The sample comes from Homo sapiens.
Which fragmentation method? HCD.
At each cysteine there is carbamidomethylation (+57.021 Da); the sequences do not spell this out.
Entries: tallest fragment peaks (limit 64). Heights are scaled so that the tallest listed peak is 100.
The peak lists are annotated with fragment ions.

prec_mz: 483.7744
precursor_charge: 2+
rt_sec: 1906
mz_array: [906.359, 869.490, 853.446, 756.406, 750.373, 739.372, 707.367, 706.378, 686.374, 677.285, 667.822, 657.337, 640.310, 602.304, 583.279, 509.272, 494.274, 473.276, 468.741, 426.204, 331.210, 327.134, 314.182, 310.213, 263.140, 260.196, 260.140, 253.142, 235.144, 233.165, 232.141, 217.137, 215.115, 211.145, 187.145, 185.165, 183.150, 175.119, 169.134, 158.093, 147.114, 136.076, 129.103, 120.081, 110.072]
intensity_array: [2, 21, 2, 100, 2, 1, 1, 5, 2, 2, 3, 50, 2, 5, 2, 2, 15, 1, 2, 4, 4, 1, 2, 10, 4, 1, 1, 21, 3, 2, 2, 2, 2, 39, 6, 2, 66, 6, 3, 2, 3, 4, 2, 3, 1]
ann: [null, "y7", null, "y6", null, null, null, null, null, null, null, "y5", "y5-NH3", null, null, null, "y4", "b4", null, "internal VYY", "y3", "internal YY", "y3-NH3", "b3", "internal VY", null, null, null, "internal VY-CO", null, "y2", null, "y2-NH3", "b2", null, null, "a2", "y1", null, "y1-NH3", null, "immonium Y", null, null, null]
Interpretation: PIVYYVGR
Certainty: 99%
Elemental formula: C47H71N11O11; Precursor mass error: +0.8 ppm; Protein match: Transforming growth factor beta-1 proprotein (TGFB1, P01137); Position in protein: 365-372; Protein's organism: Homo sapiens; Stretches of unproven order: none